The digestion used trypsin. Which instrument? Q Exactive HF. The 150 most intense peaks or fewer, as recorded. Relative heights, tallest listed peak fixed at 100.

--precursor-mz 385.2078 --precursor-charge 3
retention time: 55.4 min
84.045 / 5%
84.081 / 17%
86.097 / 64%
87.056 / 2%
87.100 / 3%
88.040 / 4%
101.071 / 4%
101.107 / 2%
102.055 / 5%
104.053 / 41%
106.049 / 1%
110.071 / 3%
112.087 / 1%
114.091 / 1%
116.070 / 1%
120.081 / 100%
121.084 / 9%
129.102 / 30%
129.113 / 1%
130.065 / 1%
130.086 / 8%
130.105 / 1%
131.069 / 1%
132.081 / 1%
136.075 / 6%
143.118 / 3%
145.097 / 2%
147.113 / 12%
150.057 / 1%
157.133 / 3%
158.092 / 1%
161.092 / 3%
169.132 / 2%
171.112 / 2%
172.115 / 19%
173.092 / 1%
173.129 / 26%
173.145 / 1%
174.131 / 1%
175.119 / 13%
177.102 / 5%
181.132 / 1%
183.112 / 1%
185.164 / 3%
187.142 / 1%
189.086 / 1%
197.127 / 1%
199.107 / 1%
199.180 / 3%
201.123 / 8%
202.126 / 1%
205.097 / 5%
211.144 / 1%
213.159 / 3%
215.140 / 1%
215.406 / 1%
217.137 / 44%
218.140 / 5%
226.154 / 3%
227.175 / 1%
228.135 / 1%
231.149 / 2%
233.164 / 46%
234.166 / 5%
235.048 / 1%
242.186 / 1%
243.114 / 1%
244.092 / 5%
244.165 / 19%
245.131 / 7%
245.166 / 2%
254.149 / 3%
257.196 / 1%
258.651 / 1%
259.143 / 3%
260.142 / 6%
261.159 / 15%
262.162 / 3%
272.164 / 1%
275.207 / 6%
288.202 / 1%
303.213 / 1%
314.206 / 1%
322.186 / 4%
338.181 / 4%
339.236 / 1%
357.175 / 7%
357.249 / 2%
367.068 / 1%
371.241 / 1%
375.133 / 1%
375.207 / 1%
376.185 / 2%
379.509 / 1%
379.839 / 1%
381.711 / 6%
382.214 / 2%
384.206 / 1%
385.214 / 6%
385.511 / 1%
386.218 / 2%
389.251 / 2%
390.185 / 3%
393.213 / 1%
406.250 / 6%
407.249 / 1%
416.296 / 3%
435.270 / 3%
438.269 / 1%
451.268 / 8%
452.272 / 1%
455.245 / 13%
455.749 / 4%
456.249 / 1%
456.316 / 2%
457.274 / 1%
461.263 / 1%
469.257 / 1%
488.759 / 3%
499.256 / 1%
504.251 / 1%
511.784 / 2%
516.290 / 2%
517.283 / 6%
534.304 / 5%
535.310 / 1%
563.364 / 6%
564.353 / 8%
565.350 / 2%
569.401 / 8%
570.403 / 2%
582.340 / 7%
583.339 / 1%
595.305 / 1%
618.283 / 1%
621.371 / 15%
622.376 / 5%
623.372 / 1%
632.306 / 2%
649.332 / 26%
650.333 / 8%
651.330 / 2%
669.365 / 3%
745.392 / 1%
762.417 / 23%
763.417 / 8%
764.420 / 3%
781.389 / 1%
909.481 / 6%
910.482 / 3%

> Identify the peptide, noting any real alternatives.
MLFLDQMKK
P(correct): 99%

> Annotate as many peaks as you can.
y1+ 147.11, y2+ 275.21, y3+ 406.25, y4+ 534.30, y5+ 649.33, y6+ 762.42, y6++ 381.71, y7+ 909.48, y7++ 455.25, y8++ 511.78, b2+ 245.13, b8++ 504.25, y1-H2O+ 129.10, y1-NH3+ 130.09, y2-H2O+ 257.20, y4-H2O+ 516.29, y4-NH3+ 517.28, y4-NH3++ 259.14, y5-NH3+ 632.31, y6-NH3+ 745.39, a2+ 217.14, int. LF-CO 233.16, int. DQ 244.09, int. MK 260.14, int. LF 261.16, int. LDQ 357.18, int. DQM 375.13, int. FLD 376.19, imm Q-NH3 84.05, imm K-NH3 84.08, imm L/I 86.10, imm D 88.04, imm Q 101.07, imm K 101.11, imm M 104.05, imm F 120.08, imm L/I iso1 87.10, imm F iso1 121.08, a2+ iso1 218.14, int. LF-CO iso1 234.17, int. LF iso1 262.16, y6++ iso1 382.21, y3+ iso1 407.25, y7++ iso1 455.75, y7++ iso2 456.25, y4+ iso1 535.31, y5+ iso1 650.33, y6+ iso1 763.42, y6+ iso2 764.42, y7+ iso1 910.48